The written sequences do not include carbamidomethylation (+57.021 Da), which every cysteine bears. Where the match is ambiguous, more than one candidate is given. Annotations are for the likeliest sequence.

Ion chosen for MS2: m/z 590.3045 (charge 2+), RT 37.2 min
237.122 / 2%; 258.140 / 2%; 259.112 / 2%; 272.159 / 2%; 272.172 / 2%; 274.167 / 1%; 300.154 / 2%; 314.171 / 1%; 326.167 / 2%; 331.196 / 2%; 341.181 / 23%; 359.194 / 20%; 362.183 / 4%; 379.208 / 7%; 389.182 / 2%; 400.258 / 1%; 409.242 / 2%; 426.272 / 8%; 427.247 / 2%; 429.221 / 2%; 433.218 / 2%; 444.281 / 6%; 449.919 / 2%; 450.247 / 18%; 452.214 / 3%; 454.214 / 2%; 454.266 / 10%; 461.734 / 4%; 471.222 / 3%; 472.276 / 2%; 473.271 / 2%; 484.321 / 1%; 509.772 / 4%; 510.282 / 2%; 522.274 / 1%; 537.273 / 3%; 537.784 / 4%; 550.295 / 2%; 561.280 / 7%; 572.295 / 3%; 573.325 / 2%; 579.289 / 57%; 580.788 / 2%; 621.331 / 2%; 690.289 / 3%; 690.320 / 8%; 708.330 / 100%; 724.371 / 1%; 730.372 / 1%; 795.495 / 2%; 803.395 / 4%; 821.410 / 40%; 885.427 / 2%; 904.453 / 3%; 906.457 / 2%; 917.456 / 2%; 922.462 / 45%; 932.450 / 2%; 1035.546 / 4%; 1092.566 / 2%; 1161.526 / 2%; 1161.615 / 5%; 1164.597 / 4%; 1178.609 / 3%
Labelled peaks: 379.21 (y(3)), 450.25 (y(4)), 579.29 (y(5)), 708.33 (y(6)), 821.41 (y(7)), 922.46 (y(8)), 461.73 (y(8)^2), 1035.55 (y(9)), 1092.57 (y(10)), 359.19 (b(4)), 472.28 (b(5)), 362.18 (y(3)-NH3), 433.22 (y(4)-NH3), 561.28 (y(5)-H2O), 690.32 (y(6)-H2O), 904.45 (y(8)-H2O), 537.78 (y(10)-H2O^2), 341.18 (b(4)-H2O), 454.27 (b(5)-H2O), 331.20 (a(4)), 444.28 (a(5)), 272.16 (internal-GLT)
Peptide candidates: {"SGLTIEEAFGR": 0.99}
Mods: none | Chemical formula: C51H82N14O18 | Monoisotopic mass: 1178.5932 Da | Mass error: +1.1 ppm | Explained intensity: 79% | Bonds covered: 8 of 10 | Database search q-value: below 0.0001 | Neutral mass: 1178.594 Da | Order not shown by the fragments: F9-R11

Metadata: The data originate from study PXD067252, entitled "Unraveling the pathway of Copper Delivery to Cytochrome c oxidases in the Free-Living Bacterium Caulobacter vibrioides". The biological material was derived from Caulobacter vibrioides NA1000. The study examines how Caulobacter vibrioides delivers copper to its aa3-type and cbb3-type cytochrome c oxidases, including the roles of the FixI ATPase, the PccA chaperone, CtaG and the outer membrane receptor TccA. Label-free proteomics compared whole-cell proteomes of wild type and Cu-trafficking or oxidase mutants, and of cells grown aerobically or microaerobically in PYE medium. Experimental condition: strain: NA1000; material: whole cells. The digesting enzyme was trypsin. The peptides were measured on timsTOF Pro.